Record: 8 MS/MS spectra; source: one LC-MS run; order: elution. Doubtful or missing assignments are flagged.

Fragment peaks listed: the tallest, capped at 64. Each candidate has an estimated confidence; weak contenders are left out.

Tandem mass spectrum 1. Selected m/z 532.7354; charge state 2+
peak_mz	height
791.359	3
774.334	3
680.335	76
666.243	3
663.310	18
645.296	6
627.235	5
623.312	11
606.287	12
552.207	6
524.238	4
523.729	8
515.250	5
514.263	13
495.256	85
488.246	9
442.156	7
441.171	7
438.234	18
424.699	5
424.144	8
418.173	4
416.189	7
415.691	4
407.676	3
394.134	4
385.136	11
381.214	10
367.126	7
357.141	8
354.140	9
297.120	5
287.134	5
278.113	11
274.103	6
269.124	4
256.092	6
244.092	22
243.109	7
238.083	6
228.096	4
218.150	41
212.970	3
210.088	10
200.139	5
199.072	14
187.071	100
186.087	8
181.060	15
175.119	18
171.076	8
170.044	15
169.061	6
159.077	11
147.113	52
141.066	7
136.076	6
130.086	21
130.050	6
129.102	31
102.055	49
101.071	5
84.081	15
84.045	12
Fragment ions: none
Candidates: no reliable match
Measured neutral mass: 1063.456 Da

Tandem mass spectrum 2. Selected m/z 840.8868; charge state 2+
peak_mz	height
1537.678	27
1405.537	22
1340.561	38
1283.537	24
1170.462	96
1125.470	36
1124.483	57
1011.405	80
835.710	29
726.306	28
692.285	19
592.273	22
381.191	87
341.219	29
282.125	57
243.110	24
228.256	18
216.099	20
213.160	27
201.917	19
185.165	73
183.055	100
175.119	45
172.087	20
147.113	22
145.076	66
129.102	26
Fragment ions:
1011.405 y9
185.165 a2
1124.483 y10
175.119 y1
1340.561 y12
341.219 b3
726.306 y13-NH3²⁺
213.160 b2
692.285 y6
Candidates: {"IVQSEIGDFDEASDR": "probable, 90%"}
Explained intensity: 36% | Source protein: FERM, ARHGEF and pleckstrin domain-containing protein 1 (FARP1, A0ABI0P3S2) | Protein positions: 163-177 | Species: Bos taurus | Measured neutral mass: 1679.759 Da

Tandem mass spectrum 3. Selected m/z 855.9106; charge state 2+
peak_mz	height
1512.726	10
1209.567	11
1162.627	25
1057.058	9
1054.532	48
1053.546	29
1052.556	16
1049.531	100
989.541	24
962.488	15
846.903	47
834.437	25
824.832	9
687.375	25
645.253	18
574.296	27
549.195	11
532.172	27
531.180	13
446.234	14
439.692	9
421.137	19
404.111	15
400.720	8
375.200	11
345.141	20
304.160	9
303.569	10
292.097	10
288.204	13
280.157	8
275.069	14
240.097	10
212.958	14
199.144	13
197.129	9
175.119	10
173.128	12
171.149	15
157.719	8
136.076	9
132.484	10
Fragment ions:
1049.531 y9
846.903 p-H2O²⁺
574.296 y5
532.172 b4-NH3
834.437 y7
687.375 y6
1162.627 y10
421.137 b3
645.253 b5-NH3
962.488 y8
404.111 b3-NH3
446.234 y4
275.069 b2-NH3
531.180 b4-H2O
549.195 b4
375.200 y3
175.119 y1
292.097 b2
304.160 y2
Candidates: {"QM(+31.99)EQISQFLQAAER": "probable, 90%"}
Explained intensity: 57% | Source protein: Transgelin-2 (TAGLN2, Q5E9F5) | Protein positions: 89-102 | Species: Bos taurus | Measured neutral mass: 1709.807 Da

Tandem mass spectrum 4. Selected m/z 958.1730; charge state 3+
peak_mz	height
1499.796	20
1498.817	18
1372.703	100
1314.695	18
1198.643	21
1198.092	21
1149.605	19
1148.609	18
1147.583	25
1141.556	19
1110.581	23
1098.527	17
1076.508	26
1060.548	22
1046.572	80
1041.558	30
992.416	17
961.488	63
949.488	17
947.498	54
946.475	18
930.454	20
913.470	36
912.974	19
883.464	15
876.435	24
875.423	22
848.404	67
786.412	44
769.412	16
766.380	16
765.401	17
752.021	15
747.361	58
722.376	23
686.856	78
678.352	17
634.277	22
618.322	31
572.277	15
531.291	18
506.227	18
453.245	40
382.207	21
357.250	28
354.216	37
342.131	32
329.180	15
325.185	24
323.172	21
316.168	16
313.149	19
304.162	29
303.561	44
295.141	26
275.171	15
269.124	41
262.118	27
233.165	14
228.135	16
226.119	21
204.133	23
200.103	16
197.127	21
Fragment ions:
1372.703 y15
1046.572 b10
686.856 y15²⁺
848.404 y9
961.488 y10
747.361 y8
947.498 b9
269.124 internal PGGG
453.245 internal PGGGIA
913.470 y21²⁺+i
618.322 y7
1147.583 y12
325.185 internal PVQ
204.133 y2
722.376 y16²⁺
1060.548 y11
226.119 internal APG
382.207 internal PGGGI
197.127 internal PV
930.454 b9-NH3
313.149 internal PGAS
912.974 y21²⁺
1498.817 b16
1314.695 b14
531.291 y6
678.352 y15-NH3²⁺
200.103 internal QA
228.135 internal VQ
275.171 y3
329.180 y4-NH3
233.165 a2
Candidates: {"LFPVQFSGAVPGGGIAPGASVLTESGQAAGK picked at isotope +2": "probable, 90%"}
Explained intensity: 58% | Source protein: Iron-sulfur cluster assembly factor IBA57, mitochondrial (IBA57, E1BC94) | Protein positions: 281-311 | Species: Bos taurus | Measured neutral mass: 2871.497 Da (M+2 peak)

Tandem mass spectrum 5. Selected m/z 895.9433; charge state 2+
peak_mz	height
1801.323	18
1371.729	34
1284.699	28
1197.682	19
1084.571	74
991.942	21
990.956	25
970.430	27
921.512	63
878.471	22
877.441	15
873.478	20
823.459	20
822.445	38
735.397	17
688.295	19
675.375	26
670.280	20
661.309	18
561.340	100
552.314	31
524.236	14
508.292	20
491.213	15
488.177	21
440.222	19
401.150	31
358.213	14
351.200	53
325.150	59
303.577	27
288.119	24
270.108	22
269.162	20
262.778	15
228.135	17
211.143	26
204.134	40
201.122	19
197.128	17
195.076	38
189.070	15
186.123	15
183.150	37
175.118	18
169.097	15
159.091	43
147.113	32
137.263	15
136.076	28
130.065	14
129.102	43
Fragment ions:
561.340 y5
1084.571 y9
921.512 y8
351.200 y3
129.102 y1-H2O
204.134 y2
822.445 y7
183.150 internal PI-CO
1371.729 y12
147.113 y1
401.150 b4-H2O
136.076 immonium Y
1284.699 y11
675.375 y6
211.143 internal PI
288.119 b3
270.108 b3-H2O
488.177 b5-H2O
201.122 internal SL
1197.682 y10
688.295 b7-H2O
186.123 y2-H2O
189.070 internal GM
358.213 internal PIF
Candidates: {"ETGMSSLYVFNPIFGK picked at isotope +1": "confident, 99%"}
Explained intensity: 57% | Source protein: ER membrane protein complex subunit 1 (EMC1, A0A3Q1M901) | Protein positions: 638-653 | Species: Bos taurus | Measured neutral mass: 1789.872 Da (M+1 peak)

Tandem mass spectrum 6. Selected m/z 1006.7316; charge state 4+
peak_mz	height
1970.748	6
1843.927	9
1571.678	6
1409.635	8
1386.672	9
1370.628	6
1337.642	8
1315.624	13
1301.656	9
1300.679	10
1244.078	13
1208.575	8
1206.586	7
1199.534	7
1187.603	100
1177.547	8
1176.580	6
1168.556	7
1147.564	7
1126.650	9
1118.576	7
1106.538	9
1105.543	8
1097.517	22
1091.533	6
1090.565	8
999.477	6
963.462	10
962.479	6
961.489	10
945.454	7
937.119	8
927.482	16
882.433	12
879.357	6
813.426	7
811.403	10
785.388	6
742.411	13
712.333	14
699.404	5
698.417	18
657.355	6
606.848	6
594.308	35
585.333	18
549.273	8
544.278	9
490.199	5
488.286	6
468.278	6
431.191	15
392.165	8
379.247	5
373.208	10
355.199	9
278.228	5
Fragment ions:
1187.603 y10
594.308 y10²⁺
698.417 y6
585.333 y5
927.482 y8
431.191 internal PGFE
1300.679 y11
963.462 b10
373.208 b4
355.199 b4-H2O
544.278 internal PGFEI
1843.927 y16
392.165 internal PFM(+15.99)
1090.565 y9
945.454 b10-H2O
657.355 internal PGFEII
468.278 b5-H2O
488.286 y4
Candidates: {"TLSAISSSTDPTSYDGFGPFM(+15.99)PGFEIIPYNDLPALER picked at isotope +2": "possible, 60%", "TLSAISSSTDPTSYDGFGPFMP(+15.99)GFEIIPYNDLPALER picked at isotope +2": "unlikely, 15%", "TLSAISSSTDP(+15.99)TSYDGFGPFMPGFEIIPYNDLPALER picked at isotope +2": "unlikely, 5%"}
The doubt is over which residue is modified.
Source protein: Ornithine aminotransferase, mitochondrial (OAT, Q3ZCF5) | Protein positions: 181-217 | Species: Bos taurus | Measured neutral mass: 4022.897 Da (M+2 peak)

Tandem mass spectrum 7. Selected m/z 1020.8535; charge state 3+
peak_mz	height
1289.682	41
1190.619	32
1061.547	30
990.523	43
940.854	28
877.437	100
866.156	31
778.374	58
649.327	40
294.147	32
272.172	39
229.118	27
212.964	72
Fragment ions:
877.437 y7
778.374 y6
990.523 y8
1289.682 y11
649.327 y5
294.147 y2
1190.619 y10
1061.547 y9
229.118 internal DL
Candidates: {"SISTSTDAASVVHSTDLVVEAIVENLQM(+15.99)K": "probable, 90%"}
Explained intensity: 70% | Source protein: Hydroxyacyl-coenzyme A dehydrogenase, mitochondrial (HADH, F1N338) | Protein positions: 99-127 | Species: Bos taurus | Measured neutral mass: 3059.539 Da

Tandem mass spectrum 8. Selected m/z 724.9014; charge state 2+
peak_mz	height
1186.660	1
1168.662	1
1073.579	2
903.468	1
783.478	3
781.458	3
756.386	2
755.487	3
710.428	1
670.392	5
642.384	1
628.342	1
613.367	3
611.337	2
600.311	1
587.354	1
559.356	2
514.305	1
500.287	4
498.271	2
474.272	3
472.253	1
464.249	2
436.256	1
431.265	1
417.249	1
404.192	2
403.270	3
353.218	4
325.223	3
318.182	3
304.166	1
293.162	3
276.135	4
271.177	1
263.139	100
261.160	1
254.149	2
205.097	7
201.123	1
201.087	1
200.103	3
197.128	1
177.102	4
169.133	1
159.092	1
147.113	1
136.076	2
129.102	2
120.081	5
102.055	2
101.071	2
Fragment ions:
263.139 y2
205.097 b2
120.081 immonium F
276.135 b3
353.218 internal PVGV
500.287 internal PVGVF
177.102 a2
200.103 internal AQ
318.182 internal FLG
613.367 internal PVGVFL
254.149 internal PVG
1073.579 b11
404.192 b4
101.071 immonium Q
304.166 internal GVF
169.133 internal PV-CO
261.160 internal FL
431.265 internal FLGI
903.468 b9
600.311 b6
197.128 internal PV
417.249 internal GVFL
1168.662 b12-H2O
1186.660 b12
Candidates: {"GFAQPVGVFLGIPF": "confident, 99%"}
Explained intensity: 74% | Source protein: Carboxylic ester hydrolase (BREH1, F6RL89) | Protein positions: 43-56 | Species: Bos taurus | Measured neutral mass: 1447.788 Da

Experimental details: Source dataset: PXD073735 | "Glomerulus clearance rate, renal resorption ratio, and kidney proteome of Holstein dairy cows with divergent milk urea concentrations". Derived from Bos taurus. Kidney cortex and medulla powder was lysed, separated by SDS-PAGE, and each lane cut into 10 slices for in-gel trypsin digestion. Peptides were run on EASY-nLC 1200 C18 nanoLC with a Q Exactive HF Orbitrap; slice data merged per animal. The digestion used trypsin. The experiment used Q Exactive HF as its mass spectrometer.